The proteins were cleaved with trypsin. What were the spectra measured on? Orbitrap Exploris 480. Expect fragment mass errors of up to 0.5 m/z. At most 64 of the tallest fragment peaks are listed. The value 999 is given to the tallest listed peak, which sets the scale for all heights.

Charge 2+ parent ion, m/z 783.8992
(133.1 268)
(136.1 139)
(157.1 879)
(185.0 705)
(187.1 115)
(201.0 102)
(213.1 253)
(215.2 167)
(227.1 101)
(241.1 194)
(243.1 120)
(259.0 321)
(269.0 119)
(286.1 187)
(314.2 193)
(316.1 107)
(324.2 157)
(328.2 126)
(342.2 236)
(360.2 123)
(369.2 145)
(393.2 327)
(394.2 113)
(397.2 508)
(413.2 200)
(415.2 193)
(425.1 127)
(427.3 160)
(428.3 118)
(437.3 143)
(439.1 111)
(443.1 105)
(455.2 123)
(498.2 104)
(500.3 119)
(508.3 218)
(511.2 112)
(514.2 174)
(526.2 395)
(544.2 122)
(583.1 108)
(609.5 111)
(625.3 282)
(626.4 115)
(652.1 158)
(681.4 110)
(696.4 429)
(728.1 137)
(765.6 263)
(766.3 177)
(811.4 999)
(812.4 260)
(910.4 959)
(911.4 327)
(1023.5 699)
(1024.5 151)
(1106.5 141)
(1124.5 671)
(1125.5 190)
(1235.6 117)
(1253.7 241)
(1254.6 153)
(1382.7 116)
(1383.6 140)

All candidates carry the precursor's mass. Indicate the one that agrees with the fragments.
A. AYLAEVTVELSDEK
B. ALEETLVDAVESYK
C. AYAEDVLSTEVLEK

B (ALEETLVDAVESYK).

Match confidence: 0.99
Assignments:
397.2: y3
526.2: y4
625.3: y5
696.4: y6
811.4: y7
910.4: y8
1023.5: y9
1124.5: y10
1253.7: y11
1382.7: y12
185.0: b2
314.2: b3
443.1: b4
544.2: b5
508.3: y4-H2O
1235.6: y11-H2O
157.1: a2
415.2: a4
136.1: imm Y
626.4: y5 isotope
812.4: y7 isotope
911.4: y8 isotope
1024.5: y9 isotope
1125.5: y10 isotope
1254.6: y11 isotope